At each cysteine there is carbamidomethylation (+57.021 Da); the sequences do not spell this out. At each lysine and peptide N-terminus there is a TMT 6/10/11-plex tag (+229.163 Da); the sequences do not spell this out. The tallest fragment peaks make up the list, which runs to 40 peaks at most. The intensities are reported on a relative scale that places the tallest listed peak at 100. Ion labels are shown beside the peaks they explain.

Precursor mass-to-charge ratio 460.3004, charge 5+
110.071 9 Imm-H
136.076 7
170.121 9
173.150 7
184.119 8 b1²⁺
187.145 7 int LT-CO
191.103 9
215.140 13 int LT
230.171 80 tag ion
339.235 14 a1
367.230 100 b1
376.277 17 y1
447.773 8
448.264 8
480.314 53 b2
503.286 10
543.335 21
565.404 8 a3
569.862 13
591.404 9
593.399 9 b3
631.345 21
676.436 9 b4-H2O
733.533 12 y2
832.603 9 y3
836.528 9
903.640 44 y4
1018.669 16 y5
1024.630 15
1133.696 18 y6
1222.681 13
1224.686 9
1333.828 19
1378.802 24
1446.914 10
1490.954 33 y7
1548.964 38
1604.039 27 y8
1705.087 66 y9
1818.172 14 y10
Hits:
#1 HLLTLKDDAVKK (confidence 0.99)
Error: +0.1 ppm
Bond coverage: 11 of 11
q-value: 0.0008
Protein match: Something about silencing protein 10 (UTP3, Q9NQZ2)
Taxon: Homo sapiens
Order taken from the database: none

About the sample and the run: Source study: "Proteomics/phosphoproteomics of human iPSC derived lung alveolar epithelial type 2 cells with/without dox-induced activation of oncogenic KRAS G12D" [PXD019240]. Sampled organism(s): Homo sapiens. Sample conditions: strain: iPSC line with NKX2-1 GFP and SFTPC tdTomato reporters; material: iPSC-derived alveolar epithelial type 2 cells; genotype: doxycycline-inducible KRAS G12D in AAVS1; extract: whole proteome; tmt mix: doxycycline vs vehicle. The proteins underwent trypsin digestion. Instrument for these spectra: Q Exactive HF-X. These are deconvoluted peaks, so an ion of higher charge, the precursor included, can appear at its 1+ m/z.